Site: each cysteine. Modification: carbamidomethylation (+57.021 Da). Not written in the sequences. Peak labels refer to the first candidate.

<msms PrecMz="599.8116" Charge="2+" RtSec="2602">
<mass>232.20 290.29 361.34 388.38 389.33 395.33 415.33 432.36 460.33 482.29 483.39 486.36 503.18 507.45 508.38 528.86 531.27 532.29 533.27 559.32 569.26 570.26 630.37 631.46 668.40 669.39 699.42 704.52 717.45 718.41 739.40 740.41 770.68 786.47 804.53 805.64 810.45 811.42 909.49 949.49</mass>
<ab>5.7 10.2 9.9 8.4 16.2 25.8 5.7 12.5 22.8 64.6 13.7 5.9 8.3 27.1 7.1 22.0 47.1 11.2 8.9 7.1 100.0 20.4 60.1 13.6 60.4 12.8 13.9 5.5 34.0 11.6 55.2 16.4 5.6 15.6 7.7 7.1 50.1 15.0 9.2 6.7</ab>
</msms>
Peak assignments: y2 = 232.20 | y3 = 395.33 | y4 = 482.29 | y5 = 569.26 | y6 = 668.40 | y7 = 739.40 | y8 = 810.45 | y9 = 909.49 | y10^2 = 528.86 | b3 = 290.29 | b4 = 389.33 | b5 = 460.33 | b6 = 531.27 | b7 = 630.37 | b8 = 717.45 | b9 = 804.53 | b8-18 = 699.42 | b9-18 = 786.47 | b10-18 = 949.49 | a5 = 432.36 | a4 or y7-18^2 = 361.34 | y4 M+1 = 483.39 | b6 M+1 = 532.29 | y5 M+1 = 570.26 | b7 M+1 = 631.46 | y6 M+1 = 669.39 | b8 M+1 = 718.41 | y7 M+1 = 740.41 | y8 M+1 = 811.42
Leading candidate: AAFVAAVSSYGR 0.99
Formula: C54H83N15O16 | Explained intensity: 89% | Bonds covered: 9 of 11 | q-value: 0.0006 | Measured neutral mass: 1197.609 Da | Order taken from the database: G11-R12

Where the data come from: Species of origin: Pseudomonas putida KT2440. Recorded for this sample: strain: KT2440; material: PHA granules; medium: M63 nitrogen-limited minimal medium with 15 mM sodium octanoate; time: 24 hours; extract: sucrose gradient granule isolation. Protein cleavage by trypsin. The peptide ions were fragmented by CID; the mass spectrometer was LTQ Orbitrap Velos. Low-resolution MS/MS; allow 0.5 m/z on fragment masses.